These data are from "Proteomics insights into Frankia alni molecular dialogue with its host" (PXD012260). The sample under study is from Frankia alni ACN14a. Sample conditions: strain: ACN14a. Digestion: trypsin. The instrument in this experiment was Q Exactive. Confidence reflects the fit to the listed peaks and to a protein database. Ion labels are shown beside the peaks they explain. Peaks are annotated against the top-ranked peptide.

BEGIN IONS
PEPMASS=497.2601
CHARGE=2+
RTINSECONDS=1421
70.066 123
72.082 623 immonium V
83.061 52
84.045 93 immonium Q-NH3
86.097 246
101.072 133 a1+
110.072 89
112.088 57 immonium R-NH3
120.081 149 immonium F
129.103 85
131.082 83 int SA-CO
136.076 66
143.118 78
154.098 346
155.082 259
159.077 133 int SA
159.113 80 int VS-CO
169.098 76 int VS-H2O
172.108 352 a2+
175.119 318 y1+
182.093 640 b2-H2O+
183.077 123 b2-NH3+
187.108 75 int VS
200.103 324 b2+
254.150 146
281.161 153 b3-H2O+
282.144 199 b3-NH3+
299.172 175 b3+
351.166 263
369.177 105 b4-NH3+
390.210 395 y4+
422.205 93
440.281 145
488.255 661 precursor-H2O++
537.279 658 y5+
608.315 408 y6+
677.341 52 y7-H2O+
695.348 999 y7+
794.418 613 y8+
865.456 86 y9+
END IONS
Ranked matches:
* QAVSAFGSAR, probability 99%
Mods: none; Formula: C42H68N14O14; Calculated mass: 992.5039 Da; Mass error: +1.7 ppm; Share of listed intensity explained: 80%; Bond coverage: 7 of 9; Protein's organism: Frankia alni; Order not fixed by the main ion series: G7-A9